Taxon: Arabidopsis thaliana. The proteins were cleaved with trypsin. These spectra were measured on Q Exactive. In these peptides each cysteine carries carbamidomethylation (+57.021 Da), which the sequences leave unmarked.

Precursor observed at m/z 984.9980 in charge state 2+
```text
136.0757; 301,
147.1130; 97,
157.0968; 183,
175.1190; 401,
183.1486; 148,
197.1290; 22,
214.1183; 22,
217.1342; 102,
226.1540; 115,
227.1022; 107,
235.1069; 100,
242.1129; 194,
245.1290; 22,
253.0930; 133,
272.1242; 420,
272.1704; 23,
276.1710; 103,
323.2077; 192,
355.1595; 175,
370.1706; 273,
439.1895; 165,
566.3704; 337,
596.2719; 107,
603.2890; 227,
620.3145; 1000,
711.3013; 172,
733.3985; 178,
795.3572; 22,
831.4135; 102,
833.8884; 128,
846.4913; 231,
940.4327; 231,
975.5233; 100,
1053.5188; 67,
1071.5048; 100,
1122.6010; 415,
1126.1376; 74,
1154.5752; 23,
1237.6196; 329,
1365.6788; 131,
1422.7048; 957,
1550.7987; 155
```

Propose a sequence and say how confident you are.
GVDFKGQDFELLPFGSGR
Posterior probability: 99%

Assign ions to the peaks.
- 175.1190: y1 +R
- 620.3145: y6
- 733.3985: y7 +L
- 846.4913: y8 +L
- 975.5233: y9 +E
- 1122.6010: y10 +F
- 1237.6196: y11 +D
- 1365.6788: y12 +Q
- 1422.7048: y13 +G
- 1550.7987: y14 +K
- 157.0968: b2 +GV
- 272.1242: b3 +D
- 603.2890: y6-17
- 217.1342: internal-PF-28
- 245.1290: internal-PF
- 276.1710: internal-FK

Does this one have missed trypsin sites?
Yes: after K5 (1 in all).